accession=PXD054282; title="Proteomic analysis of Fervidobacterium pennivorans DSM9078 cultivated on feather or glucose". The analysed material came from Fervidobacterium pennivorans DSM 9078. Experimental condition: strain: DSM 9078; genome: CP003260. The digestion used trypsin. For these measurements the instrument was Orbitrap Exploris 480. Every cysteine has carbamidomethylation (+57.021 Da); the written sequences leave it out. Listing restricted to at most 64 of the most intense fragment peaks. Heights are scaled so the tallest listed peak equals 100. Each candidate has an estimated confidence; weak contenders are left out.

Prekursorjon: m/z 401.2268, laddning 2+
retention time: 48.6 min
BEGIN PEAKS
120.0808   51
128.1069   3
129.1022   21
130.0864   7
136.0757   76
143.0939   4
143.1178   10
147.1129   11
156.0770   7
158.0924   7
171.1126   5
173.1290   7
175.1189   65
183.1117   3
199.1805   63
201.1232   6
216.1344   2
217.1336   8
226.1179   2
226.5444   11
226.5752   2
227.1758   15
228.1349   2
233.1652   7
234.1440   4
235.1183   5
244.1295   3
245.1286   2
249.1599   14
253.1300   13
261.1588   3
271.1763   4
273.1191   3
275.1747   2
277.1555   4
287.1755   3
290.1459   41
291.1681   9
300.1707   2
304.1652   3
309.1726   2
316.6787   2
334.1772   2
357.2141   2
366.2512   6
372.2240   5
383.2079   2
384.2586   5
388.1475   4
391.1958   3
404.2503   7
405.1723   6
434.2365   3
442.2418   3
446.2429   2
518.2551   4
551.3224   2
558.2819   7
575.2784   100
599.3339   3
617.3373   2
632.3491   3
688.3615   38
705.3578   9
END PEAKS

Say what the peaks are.
175.12: y1
290.15: y2
405.17: y3
518.26: y4
575.28: y5
688.36: y6
227.18: b2
158.09: y1-NH3
273.12: y2-NH3
388.15: y3-NH3
199.18: a2
143.12: int(LG-CO)
171.11: int(LG)

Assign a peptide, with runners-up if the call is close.
1. ILGIDDR (high, 99%)

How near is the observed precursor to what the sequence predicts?
We calculate m/z 401.2269, so the error is -0.2 ppm.

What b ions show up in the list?
b2.

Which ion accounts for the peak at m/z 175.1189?
m/z 175.1189 is due to y1, that is, the last residue (R), charge 1+.